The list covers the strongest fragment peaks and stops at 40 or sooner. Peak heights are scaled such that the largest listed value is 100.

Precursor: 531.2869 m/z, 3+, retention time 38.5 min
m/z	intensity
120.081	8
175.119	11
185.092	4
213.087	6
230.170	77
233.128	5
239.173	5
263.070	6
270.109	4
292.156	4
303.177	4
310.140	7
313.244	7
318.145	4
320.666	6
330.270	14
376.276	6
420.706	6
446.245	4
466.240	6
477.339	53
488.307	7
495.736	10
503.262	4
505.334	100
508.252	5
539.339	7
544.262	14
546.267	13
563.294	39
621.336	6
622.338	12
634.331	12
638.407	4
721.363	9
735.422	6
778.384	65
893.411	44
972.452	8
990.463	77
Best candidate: K[TMT6plex]FPPDGSAPYGAR (confidence 75%); else [TMT6plex]-KFPPDGSAPYGAR (confidence 25%)
Positional isomers that this scan does not fully resolve.
Assignments, taking the likeliest candidate:
120.081	8	immonium F
175.119	11	y1
185.092	4	int. PD-CO
213.087	6	int. PD
230.170	77	tag ion
233.128	5	unknown
239.173	5	unknown
263.070	6	unknown
270.109	4	int. PDG
292.156	4	unknown
303.177	4	y3
310.140	7	int. PPD
313.244	7	unknown
318.145	4	int. PYG
320.666	6	unknown
330.270	14	a1
376.276	6	unknown
420.706	6	unknown
446.245	4	unknown
466.240	6	y4
477.339	53	a2
488.307	7	b2-NH3
495.736	10	y10^2
503.262	4	unknown
505.334	100	b2
508.252	5	unknown
539.339	7	unknown
544.262	14	y11^2
546.267	13	y5-NH3
563.294	39	y5
621.336	6	unknown
622.338	12	unknown
634.331	12	y6
638.407	4	unknown
721.363	9	y7
735.422	6	unknown
778.384	65	y8
893.411	44	y9
972.452	8	y10-H2O
990.463	77	y10

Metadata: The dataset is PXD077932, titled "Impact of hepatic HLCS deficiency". organism=Mus musculus. The peptides come from proteins digested with trypsin. Instrument used: Orbitrap Fusion Lumos. Fragmentation used: HCD.